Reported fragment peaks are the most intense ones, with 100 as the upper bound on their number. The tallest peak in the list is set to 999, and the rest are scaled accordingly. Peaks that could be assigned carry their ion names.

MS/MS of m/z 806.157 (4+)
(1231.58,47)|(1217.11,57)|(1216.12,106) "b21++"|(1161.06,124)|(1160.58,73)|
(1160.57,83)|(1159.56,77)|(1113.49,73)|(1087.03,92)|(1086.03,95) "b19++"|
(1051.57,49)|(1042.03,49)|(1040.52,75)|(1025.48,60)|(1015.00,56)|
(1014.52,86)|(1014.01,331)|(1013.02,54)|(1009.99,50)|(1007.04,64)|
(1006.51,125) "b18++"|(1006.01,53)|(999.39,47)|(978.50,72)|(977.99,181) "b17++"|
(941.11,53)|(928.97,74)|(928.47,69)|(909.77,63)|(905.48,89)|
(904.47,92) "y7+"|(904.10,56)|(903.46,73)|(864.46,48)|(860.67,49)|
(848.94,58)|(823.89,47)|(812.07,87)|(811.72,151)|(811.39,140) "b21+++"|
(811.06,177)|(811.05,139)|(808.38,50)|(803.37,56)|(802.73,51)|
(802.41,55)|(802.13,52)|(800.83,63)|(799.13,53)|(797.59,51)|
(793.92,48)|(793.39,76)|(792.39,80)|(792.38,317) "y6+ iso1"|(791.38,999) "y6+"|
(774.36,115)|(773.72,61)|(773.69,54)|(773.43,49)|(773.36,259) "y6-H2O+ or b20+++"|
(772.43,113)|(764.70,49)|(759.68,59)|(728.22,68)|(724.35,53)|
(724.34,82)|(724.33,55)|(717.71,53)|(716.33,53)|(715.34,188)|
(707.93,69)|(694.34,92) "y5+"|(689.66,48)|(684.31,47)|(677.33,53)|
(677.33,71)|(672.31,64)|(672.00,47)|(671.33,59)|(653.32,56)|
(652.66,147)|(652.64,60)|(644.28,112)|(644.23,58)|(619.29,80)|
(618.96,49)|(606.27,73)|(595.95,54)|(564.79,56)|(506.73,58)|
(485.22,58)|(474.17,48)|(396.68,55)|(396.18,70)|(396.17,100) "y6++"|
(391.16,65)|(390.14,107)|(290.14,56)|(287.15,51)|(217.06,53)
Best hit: YREAELIHGRWAMLGAVGC(+57.02)FLPEYLNR
Match confidence: 0.90
Also possible: n/a
PTMs: carbamidomethylation on C19; Molecular formula: C146H221N41O38S2; Calculated mass: 3220.6063 Da; Explained intensity: 28%; Bond coverage: 6 of 26

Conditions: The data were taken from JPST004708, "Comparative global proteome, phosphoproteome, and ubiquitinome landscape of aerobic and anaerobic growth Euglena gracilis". Source species: Euglena gracilis. The peptides result from digestion with trypsin. The fragment scans are low resolution (about ±0.5 m/z).